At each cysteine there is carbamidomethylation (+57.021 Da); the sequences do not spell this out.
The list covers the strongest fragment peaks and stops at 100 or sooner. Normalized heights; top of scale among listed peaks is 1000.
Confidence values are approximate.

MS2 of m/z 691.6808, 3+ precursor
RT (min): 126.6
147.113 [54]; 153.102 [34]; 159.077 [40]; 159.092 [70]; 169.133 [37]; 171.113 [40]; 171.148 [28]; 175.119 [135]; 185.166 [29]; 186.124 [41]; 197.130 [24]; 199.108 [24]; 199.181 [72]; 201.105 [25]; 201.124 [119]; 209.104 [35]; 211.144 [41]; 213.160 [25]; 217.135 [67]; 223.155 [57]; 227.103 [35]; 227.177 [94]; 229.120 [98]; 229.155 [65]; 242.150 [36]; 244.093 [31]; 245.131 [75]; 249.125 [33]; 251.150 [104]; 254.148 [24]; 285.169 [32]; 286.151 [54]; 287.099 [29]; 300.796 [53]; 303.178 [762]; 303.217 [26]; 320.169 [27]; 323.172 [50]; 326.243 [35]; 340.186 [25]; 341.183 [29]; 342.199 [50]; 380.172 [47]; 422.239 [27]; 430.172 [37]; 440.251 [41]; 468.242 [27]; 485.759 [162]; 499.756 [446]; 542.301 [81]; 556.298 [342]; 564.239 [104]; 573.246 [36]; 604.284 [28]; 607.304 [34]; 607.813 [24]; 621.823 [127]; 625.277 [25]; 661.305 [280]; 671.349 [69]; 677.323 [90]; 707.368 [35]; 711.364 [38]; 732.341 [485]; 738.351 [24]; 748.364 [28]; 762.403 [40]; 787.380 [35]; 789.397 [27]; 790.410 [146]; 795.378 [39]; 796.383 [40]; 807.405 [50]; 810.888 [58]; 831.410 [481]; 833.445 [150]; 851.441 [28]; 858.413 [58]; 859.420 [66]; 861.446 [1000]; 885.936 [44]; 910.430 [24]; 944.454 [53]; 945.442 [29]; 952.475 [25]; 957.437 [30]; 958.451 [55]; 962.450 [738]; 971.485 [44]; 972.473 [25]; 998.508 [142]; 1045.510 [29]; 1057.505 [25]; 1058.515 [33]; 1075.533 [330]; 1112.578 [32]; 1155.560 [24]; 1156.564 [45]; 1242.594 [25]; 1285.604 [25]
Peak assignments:
mz,ion
175.119,y1
303.178,y2
604.284,y4
661.305,y5
732.341,y6
831.410,y7
962.450,y8
1075.533,y9
320.169,b2
564.239,b4
677.323,b5
790.410,b6
861.446,b7
998.508,b8
499.756,b8 2+
556.298,b9 2+
621.823,b10 2+
671.349,b11 2+
885.936,b15 2+
285.169,y2-H2O
286.151,y2-NH3
1058.515,y9-NH3
171.113,internal VA
199.181,internal LL-CO
201.124,internal DL-CO
209.104,internal AH
217.135,internal LM-CO
223.155,internal HL-CO
227.177,internal LL
229.120,internal DL
244.093,internal DQ
245.131,internal LM
251.150,internal HL
430.172,internal WDQ
159.092,Imm-W
Hits:
  YREDLLAHLMVAGWDQR | 99%
Modifications: none
Elemental formula: C92H141N27O26S
Calculated mass: 2072.0262 Da
Mass error: -2.7 ppm
Share of listed intensity explained: 72%
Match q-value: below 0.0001
Precursor neutral mass: 2072.021 Da
Order not shown by the fragments: Y1-R2, E3-D4, W14-D15

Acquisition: Species: Rattus norvegicus. Recorded for this sample: strain: Sprague-Dawley; material: liver; treatment: disulfiram; dose: 100 mg/kg body weight; medium: standard diet; time: 12 weeks. The peptides come from proteins digested with trypsin. Spectra from Q Exactive, fragmentation method HCD.